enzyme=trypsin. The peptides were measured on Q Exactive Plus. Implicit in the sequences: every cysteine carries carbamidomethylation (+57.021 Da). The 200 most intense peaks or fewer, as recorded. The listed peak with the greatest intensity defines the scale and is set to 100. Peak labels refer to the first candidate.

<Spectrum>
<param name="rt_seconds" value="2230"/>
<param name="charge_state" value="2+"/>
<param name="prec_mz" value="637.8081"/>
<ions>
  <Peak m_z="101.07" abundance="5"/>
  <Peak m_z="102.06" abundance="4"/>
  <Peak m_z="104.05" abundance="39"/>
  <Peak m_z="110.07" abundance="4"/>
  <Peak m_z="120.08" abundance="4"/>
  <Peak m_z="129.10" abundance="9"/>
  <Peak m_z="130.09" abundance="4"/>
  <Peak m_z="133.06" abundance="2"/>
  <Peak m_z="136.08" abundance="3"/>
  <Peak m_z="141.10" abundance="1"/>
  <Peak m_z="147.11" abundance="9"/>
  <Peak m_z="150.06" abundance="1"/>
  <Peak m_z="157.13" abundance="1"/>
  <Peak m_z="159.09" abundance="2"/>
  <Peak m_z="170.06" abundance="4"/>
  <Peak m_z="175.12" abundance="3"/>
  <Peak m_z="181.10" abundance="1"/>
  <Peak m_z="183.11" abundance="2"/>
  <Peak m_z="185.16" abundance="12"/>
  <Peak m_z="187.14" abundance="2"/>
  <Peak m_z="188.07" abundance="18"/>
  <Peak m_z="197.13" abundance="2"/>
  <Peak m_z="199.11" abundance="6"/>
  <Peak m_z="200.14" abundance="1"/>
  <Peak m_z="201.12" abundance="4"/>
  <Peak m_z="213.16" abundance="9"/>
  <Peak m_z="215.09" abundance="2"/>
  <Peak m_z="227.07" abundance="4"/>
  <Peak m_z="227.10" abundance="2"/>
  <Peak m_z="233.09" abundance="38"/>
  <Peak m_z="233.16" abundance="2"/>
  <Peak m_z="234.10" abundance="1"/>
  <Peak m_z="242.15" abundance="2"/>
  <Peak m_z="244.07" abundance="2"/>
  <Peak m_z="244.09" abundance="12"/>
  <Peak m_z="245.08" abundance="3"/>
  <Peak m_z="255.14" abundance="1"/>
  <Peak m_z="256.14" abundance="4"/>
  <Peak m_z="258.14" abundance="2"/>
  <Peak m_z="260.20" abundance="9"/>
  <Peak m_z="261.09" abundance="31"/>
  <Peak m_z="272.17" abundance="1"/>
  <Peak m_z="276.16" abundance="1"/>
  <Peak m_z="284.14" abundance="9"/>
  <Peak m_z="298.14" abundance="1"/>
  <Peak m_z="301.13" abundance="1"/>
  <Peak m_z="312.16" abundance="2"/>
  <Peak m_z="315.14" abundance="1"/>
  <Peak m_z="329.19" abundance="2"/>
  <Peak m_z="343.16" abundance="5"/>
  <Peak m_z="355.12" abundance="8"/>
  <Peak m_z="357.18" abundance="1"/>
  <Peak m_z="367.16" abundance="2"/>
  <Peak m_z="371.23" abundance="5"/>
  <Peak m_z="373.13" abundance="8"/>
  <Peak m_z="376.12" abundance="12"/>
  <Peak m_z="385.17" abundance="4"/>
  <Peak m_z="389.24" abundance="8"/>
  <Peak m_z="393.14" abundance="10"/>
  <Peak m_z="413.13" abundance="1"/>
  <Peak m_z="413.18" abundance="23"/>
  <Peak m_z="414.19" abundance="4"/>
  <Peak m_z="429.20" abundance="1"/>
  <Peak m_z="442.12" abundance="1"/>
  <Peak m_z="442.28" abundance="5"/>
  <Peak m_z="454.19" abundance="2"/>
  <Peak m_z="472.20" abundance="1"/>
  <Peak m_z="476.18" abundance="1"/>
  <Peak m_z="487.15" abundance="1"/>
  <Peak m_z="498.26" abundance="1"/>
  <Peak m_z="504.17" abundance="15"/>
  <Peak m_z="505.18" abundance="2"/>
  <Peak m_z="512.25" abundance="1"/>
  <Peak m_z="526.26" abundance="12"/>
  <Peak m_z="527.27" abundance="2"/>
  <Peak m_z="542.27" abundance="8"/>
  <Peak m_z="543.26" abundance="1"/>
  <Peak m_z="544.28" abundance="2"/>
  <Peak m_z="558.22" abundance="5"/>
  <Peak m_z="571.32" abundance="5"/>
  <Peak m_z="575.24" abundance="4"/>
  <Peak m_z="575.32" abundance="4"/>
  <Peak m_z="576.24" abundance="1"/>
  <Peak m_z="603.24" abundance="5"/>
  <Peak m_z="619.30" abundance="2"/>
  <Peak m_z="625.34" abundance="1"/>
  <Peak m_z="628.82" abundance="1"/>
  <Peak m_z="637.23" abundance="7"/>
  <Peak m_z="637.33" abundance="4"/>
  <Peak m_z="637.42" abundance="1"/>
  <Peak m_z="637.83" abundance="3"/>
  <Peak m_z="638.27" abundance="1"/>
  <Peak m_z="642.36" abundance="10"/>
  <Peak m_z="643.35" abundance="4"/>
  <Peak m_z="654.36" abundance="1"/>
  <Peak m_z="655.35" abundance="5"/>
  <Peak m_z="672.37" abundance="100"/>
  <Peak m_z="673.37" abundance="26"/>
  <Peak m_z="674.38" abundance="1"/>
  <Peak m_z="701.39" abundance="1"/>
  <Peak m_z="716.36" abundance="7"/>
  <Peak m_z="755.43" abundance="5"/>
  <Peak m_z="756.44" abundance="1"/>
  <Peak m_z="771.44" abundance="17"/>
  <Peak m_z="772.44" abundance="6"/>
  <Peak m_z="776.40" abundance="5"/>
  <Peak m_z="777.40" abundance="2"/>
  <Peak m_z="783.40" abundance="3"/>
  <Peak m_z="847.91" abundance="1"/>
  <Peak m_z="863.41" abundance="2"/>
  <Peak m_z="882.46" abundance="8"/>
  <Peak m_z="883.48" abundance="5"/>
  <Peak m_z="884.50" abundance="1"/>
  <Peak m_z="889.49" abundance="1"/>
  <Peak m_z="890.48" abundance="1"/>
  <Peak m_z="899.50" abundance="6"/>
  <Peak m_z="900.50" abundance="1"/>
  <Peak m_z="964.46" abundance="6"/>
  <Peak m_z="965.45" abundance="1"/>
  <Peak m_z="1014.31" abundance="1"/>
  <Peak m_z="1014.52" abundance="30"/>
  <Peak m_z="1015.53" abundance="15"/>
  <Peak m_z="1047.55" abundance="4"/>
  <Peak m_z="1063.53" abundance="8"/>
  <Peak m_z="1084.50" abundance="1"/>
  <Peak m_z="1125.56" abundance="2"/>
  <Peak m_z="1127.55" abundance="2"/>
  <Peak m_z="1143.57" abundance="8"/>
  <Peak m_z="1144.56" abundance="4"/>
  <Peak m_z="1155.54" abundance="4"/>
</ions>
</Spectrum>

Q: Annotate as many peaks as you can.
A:
* 147.11 = y1
* 260.20 = y2
* 389.24 = y3
* 575.32 = y4
* 672.37 = y5
* 771.44 = y6
* 899.50 = y7
* 1014.52 = y8
* 1143.57 = y9
* 261.09 = b2
* 376.12 = b3
* 504.17 = b4
* 603.24 = b5
* 129.10 = y1-H2O
* 130.09 = y1-NH3
* 371.23 = y3-H2O
* 654.36 = y5-H2O
* 882.46 = y7-NH3
* 1125.56 = y9-H2O
* 487.15 = b4-NH3
* 233.09 = a2
* 476.18 = a4
* 575.24 = a5
* 197.13 = int. VP
* 227.07 = int. ED-H2O
* 244.09 = int. DQ
* 245.08 = int. ED
* 343.16 = int. DQV
* 355.12 = int. EDQ-H2O
* 373.13 = int. EDQ
* 413.18 = int. PWE
* 472.20 = int. EDQV
* 512.25 = int. VPWE
* 526.26 = int. PWEL
* 101.07 = Q immonium
* 102.06 = E immonium
* 104.05 = M immonium
* 159.09 = W immonium
* 234.10 = a2 iso1
* 414.19 = int. PWE iso1
* 505.18 = b4 iso1
* 527.27 = int. PWEL iso1
* 576.24 = a5 iso1
* 673.37 = y5 iso1
* 772.44 = y6 iso1
* 900.50 = y7 iso1
* 1015.53 = y8 iso1

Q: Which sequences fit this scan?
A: MEDQVPWELK - confident, 99%
Likely interfering peptide: HYQILQEDGALAEIGPR [z=3] - y1 175.12, y2 272.17, b2 301.13, y3 329.19, y4 442.28, b4 542.27, y5 571.32, y6 642.36, b5 655.35, b9 1084.50, b10 1155.54